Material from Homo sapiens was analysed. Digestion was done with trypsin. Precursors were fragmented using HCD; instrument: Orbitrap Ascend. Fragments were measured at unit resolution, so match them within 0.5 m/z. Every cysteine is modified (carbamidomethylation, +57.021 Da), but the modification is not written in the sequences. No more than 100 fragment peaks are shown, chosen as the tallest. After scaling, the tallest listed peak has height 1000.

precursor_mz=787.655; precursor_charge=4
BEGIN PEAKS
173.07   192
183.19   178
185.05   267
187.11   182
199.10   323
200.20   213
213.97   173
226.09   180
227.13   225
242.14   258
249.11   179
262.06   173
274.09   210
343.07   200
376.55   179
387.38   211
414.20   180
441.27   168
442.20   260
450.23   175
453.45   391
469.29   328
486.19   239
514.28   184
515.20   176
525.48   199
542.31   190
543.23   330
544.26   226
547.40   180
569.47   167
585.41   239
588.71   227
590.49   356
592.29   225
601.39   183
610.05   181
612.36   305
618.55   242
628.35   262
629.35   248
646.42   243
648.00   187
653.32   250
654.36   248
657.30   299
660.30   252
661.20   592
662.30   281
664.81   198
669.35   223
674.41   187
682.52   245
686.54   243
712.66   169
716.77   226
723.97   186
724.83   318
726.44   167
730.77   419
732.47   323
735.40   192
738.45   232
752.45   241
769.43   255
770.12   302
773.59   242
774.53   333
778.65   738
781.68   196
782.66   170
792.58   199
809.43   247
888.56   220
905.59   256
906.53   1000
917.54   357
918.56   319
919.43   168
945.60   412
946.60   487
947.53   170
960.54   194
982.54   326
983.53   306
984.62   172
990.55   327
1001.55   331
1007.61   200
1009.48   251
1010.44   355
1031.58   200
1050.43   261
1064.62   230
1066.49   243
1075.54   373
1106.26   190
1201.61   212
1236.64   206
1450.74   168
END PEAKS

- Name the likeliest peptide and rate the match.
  {"ALSDHHIYLEGTLLK[+8.0142]PNMVTPGHACTQK[+8.0142]": "99%"}

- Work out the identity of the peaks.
  b4: 387.38
b8^2+: 469.29
b10^2+: 590.49
y18^3+: 657.30
b6: 661.20
b6 isotope: 662.30
y13^2+: 724.83
y6-17: 735.40
y6: 752.45
b14-18^2+: 773.59
b7: 774.53
y7: 809.43
y8-18: 888.56
y8: 906.53
y9: 1007.61
b9: 1050.43
y20^2+: 1106.26
b11: 1236.64
b13: 1450.74

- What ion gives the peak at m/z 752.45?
  The peak at m/z 752.45 is assigned to y6, which represents the last 6 residues (HACTQK), charge 1+.